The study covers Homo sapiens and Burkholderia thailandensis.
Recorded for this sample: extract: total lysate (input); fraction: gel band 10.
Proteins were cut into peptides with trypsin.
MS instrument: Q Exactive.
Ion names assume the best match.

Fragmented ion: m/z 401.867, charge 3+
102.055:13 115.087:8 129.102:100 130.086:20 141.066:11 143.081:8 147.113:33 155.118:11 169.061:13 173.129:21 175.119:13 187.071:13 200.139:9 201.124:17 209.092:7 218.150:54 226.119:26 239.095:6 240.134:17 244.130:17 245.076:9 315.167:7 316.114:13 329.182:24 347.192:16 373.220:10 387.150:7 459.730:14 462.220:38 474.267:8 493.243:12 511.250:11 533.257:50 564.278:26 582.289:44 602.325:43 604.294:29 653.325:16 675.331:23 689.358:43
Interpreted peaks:
a1	102.055
internal AA-CO	115.087
y1-H2O	129.102
y1-NH3	130.086
internal AA	143.081
y1	147.113
b2-H2O	169.061
b2	187.071
y2-H2O	200.139
y2-NH3	201.124
y2	218.150
internal DK	244.130
internal DE	245.076
internal DKA	315.167
internal ADE	316.114
y3-H2O	329.182
y3	347.192
internal AADE	387.150
y9^2	459.730
y4	462.220
b5-H2O	511.250
y5	533.257
b6-H2O	582.289
y6	604.294
b7-H2O	653.325
y7	675.331
Proposed sequence: EGVDKAAADEAK
Confidence in the match: 99%
Monoisotopic mass: 1202.5779 Da
Bonds covered: 9 of 11
Precursor neutral mass: 1202.579 Da
Residues whose order the peaks leave open: E1-G2, D4-K5